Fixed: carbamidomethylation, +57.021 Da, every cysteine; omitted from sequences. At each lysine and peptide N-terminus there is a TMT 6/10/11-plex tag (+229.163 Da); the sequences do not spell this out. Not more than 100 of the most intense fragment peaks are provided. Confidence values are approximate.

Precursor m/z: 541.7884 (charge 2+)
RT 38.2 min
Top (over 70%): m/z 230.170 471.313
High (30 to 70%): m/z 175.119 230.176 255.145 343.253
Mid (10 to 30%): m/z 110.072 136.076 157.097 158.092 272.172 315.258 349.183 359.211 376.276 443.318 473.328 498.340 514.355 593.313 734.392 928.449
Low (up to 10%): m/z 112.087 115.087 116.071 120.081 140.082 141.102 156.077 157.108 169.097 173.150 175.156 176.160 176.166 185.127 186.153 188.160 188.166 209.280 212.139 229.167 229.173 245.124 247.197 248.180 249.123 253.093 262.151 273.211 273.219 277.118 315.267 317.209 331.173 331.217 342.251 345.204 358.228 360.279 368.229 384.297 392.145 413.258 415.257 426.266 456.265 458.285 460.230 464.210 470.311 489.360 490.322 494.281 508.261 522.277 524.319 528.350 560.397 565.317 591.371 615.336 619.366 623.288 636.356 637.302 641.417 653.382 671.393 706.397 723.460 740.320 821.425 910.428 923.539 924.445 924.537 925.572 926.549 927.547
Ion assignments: imm(R-NH3) (112.09), imm(F) (120.08), y1-H2O (157.11), y1-NH3 (158.09), y1 (175.12), tag ion (230.17), y2-NH3 (245.12), y2 (262.15), a1 (315.26), y3-H2O (331.17), b1 (343.25), y3 (349.18), int. FED (392.15), y4 (464.21), b2 (490.32), a3 (591.37), b3 (619.37), a4 (706.40), b4 (734.39), y6 (740.32), b5 (821.43)
What it could be:
  LFEDSSR: almost certain
Calculated monoisotopic mass: 1081.5607 Da; Backbone bonds with an ion: 6 of 6; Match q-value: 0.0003; Species: Homo sapiens; Measured neutral mass: 1081.562 Da; Residues whose order the peaks leave open: none

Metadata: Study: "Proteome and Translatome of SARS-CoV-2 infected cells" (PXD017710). The biological source of the sample is Homo sapiens. Proteolysis was carried out with trypsin. These are HCD spectra acquired on Q Exactive HF.